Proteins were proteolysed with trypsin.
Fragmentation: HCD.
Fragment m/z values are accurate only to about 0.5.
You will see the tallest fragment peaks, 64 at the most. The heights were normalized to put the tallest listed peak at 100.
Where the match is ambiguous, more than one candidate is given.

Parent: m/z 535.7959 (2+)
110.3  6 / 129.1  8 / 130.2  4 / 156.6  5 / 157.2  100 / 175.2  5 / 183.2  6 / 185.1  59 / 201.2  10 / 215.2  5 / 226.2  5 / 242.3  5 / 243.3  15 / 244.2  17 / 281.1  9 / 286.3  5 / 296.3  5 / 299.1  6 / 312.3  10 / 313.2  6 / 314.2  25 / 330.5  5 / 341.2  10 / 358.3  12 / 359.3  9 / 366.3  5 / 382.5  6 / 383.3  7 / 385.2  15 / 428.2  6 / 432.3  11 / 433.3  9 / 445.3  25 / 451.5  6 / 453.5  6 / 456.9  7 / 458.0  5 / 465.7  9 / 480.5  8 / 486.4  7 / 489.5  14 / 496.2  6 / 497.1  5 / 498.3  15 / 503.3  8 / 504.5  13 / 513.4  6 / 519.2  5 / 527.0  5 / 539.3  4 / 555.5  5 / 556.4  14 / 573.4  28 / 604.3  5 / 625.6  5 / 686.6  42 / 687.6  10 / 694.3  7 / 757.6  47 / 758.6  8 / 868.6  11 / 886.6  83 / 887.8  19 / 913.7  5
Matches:
* ALEALQSNPK	99%
Elemental formula: C46H79N13O16
Taxon: Deinococcus radiodurans
Matched peaks:
129.1  y1-H2O
157.2  a2
185.1  b2
226.2  y2-H2O
244.2  y2
286.3  a3
296.3  b3-H2O
314.2  b3
341.2  y3-NH3
358.3  y3
385.2  b4
445.3  y4
498.3  b5
527.0  prec-H2O 2+
556.4  y5-NH3
573.4  y5
686.6  y6
687.6  y6 13C
757.6  y7
758.6  y7 13C
868.6  y8-H2O
886.6  y8
887.8  y8 13C